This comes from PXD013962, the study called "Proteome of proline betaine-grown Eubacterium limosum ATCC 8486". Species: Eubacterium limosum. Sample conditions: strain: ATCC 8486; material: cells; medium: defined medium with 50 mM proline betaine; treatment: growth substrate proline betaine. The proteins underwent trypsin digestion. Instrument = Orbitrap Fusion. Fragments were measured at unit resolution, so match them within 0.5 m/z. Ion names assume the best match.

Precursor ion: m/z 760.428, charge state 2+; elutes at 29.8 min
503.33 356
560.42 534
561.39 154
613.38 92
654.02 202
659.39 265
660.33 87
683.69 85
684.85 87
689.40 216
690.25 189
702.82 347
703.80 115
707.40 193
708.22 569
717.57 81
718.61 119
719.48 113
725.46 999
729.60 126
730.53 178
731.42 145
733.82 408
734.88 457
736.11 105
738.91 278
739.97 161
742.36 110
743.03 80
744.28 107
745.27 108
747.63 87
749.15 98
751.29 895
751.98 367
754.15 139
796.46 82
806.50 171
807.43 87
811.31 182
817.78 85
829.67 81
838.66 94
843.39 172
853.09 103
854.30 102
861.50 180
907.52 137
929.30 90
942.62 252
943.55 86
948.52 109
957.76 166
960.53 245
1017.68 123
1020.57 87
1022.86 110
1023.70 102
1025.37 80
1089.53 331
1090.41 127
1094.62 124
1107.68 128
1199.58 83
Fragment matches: 503.33 y4; 560.42 y5 +G; 659.39 y6 +V; 806.50 y7 +F; 907.52 y8 +T; 1020.57 y9 +L; 1107.68 y10 +S; 613.38 b6; 861.50 b8 +TF; 960.53 b9 +V; 1017.68 b10 +G; 942.62 b9-H2O; 751.29 prec-H2O++; 561.39 y5 13C; 660.33 y6 13C; 807.43 y7 13C; 943.55 b9-H2O 13C
ID: VIAESLTFVGTVQR
Est. probability: 99%
Modifications: none
Formula: C68H114N18O21
Calculated monoisotopic mass: 1518.8406 Da
Share of listed intensity explained: 31%
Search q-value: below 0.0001
From protein: PHP domain-containing protein (B2M23_13265, A0AAC9QVE8)
Order taken from the database: V1-E4, T11-R14